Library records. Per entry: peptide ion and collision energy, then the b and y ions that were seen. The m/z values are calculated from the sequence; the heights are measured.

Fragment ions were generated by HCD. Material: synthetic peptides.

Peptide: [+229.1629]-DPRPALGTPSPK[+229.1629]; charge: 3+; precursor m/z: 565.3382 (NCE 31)
299.679 ; intensité 200 b3^2 | 329.210 ; intensité 200 y4^2 | 345.197 ; intensité 5601 b1 | 473.328 ; intensité 500 y2 | 519.301 ; intensité 300 b8^2 |
560.361 ; intensité 100 y3 | 611.343 ; intensité 200 b10^2 | 657.413 ; intensité 600 y4 | 675.409 ; intensité 10000 y11^2 | 815.482 ; intensité 100 y6 |
1096.656 ; intensité 200 y9

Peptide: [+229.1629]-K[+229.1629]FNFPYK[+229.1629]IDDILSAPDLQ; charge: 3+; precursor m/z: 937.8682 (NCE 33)
147.076 ; intensité 4399 y1 | 260.160 ; intensité 4099 y2 | 294.218 ; intensité 100 b1^2 | 375.187 ; intensité 300 y3 | 424.773 ; intensité 600 b3^2 |
472.240 ; intensité 10000 y4 | 498.308 ; intensité 1000 b4^2 | 543.277 ; intensité 1300 y5 | 587.428 ; intensité 600 b1 | 628.366 ; intensité 200 b6^2 |
630.309 ; intensité 200 y6 | 734.497 ; intensité 300 b2 | 743.393 ; intensité 100 y7 | 806.995 ; intensité 800 b7^2 | 848.539 ; intensité 300 b3 |
863.537 ; intensité 600 b8^2 | 921.050 ; intensité 1801 b9^2 | 978.564 ; intensité 4399 b10^2 | 995.608 ; intensité 400 b4 | 1035.106 ; intensité 2100 b11^2 |
1091.648 ; intensité 2900 b12^2 | 1092.661 ; intensité 1000 b5 | 1135.164 ; intensité 2800 b13^2 | 1170.682 ; intensité 3101 b14^2 | 1276.722 ; intensité 1801 b16^2 |
1333.264 ; intensité 300 b17^2

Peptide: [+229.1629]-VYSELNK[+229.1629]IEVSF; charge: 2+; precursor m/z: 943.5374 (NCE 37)
253.118 ; intensité 300 y2 | 329.239 ; intensité 3701 b1 | 492.302 ; intensité 1700 b2 | 579.334 ; intensité 1100 b3 | 646.884 ; intensité 5298 b7^2 |
703.426 ; intensité 3401 b8^2 | 708.377 ; intensité 2500 b4 | 767.948 ; intensité 10000 b9^2 | 817.482 ; intensité 3101 b10^2 | 821.461 ; intensité 1400 b5 |
860.998 ; intensité 1300 b11^2 | 935.504 ; intensité 1600 b6 | 951.571 ; intensité 700 y6 | 1065.614 ; intensité 700 y7 | 1178.698 ; intensité 700 y8 |
1292.761 ; intensité 200 b7 | 1307.741 ; intensité 300 y9 | 1394.773 ; intensité 700 y10 | 1557.836 ; intensité 1000 y11

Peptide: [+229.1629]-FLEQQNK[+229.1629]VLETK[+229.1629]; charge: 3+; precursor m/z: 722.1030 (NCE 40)
376.276 ; intensité 6968 y1 | 377.239 ; intensité 10000 b1 | 477.323 ; intensité 7119 y2 | 490.323 ; intensité 5151 b2 | 588.392 ; intensité 1515 y6^2 |
606.366 ; intensité 5757 y3 | 619.365 ; intensité 7422 b3 | 645.413 ; intensité 1212 y7^2 | 673.895 ; intensité 5757 b7^2 | 709.443 ; intensité 3333 y8^2 |
719.450 ; intensité 9243 y4 | 723.429 ; intensité 3333 b8^2 | 747.424 ; intensité 4092 b4 | 773.472 ; intensité 1818 y9^2 | 779.971 ; intensité 2122 b9^2 |
818.518 ; intensité 4849 y5 | 837.993 ; intensité 1666 y10^2 | 844.493 ; intensité 2273 b10^2 | 875.482 ; intensité 2878 b5 | 894.535 ; intensité 2273 y11^2 |
895.017 ; intensité 1970 b11^2 | 989.525 ; intensité 3181 b6 | 1175.776 ; intensité 606 y6 | 1346.783 ; intensité 454 b7 | 1417.878 ; intensité 303 y8 |
1445.852 ; intensité 454 b8

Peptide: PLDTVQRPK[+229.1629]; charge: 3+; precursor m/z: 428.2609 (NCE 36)
211.144 ; intensité 800 b2 | 237.168 ; intensité 300 y2^2 | 315.218 ; intensité 300 y3^2 | 326.171 ; intensité 500 b3 | 376.276 ; intensité 1400 y1 |
379.248 ; intensité 500 y4^2 | 427.219 ; intensité 200 b4 | 428.782 ; intensité 900 y5^2 | 473.328 ; intensité 5898 y2 | 479.306 ; intensité 7402 y6^2 |
536.819 ; intensité 10000 y7^2 | 593.361 ; intensité 9102 y8^2 | 629.430 ; intensité 100 y3 | 757.488 ; intensité 300 y4 | 957.604 ; intensité 100 y6

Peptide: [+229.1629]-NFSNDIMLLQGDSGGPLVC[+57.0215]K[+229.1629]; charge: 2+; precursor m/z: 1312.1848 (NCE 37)
344.213 ; intensité 3000 b1 | 376.276 ; intensité 4199 y1 | 491.282 ; intensité 1500 b2 | 536.306 ; intensité 6001 y2 | 578.314 ; intensité 1400 b3 |
635.375 ; intensité 2800 y3 | 692.357 ; intensité 1100 b4 | 807.383 ; intensité 10000 b5 | 845.512 ; intensité 1899 y5 | 902.533 ; intensité 1000 y6 |
920.468 ; intensité 3101 b6 | 959.555 ; intensité 1500 y7 | 1046.587 ; intensité 2000 y8 | 1051.508 ; intensité 4199 b7 | 1164.592 ; intensité 2600 b8 |
1277.676 ; intensité 1300 b9

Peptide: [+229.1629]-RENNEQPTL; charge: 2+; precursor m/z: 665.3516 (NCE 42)
132.102 ; intensité 500 y1 | 233.150 ; intensité 4399 y2 | 330.202 ; intensité 3899 y3 | 372.204 ; intensité 2300 b4^2 | 386.271 ; intensité 1100 b1 |
436.725 ; intensité 10000 b5^2 | 458.261 ; intensité 100 y4 | 500.754 ; intensité 9399 b6^2 | 515.314 ; intensité 700 b2 | 549.281 ; intensité 2100 b7^2 |
599.804 ; intensité 300 b8^2 | 629.357 ; intensité 800 b3 | 743.400 ; intensité 1801 b4 | 815.389 ; intensité 200 y7 | 872.442 ; intensité 6699 b5 |
1000.501 ; intensité 3601 b6